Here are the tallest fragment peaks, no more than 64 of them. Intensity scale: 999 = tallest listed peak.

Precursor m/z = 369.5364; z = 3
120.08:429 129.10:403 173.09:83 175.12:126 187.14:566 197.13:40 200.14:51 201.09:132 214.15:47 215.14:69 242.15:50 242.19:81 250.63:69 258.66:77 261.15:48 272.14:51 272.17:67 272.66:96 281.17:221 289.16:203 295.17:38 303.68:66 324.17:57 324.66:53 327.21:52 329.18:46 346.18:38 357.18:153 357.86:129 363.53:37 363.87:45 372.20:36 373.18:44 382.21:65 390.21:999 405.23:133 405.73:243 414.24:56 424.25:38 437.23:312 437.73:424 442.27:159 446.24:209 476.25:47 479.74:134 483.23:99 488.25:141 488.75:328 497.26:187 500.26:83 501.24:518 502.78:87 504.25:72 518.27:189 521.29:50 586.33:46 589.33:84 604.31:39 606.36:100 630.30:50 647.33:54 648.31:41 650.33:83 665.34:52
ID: LKAEFQTNR [0.99]
Molecular formula: C48H79N15O15
Error: -0.6 ppm
Matched intensity: 51%
Bonds covered: 7 of 8
Residues whose order the peaks leave open: A3-E4
Peak labels:
390.21,y3
501.24,y4-NH3
120.08,Imm-F
488.75,y8-NH3++
289.16,y2
518.27,y4
497.26,y8++
442.27,b4
488.25,y8-H2O++
201.09,internal-AE
175.12,y1
589.33,b5
173.09,internal-AE-CO
500.26,y4-H2O
242.19,b2
250.63,y4-H2O++
324.17,y5-H2O++
647.33,y5-H2O
324.66,y5-NH3++
665.34,y5
272.14,y2-NH3
200.14,internal-KA
476.25,internal-KAEF
329.18,internal-KAE
363.87,prec-H2O+++ M+1
373.18,y3-NH3
648.31,y5-NH3
295.17,b5++
424.25,b4-H2O
363.53,prec-H2O+++
372.20,y3-H2O

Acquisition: Conditions of this sample: run type: standard. Fragmentation technique: HCD. The sample consists of synthetic peptides.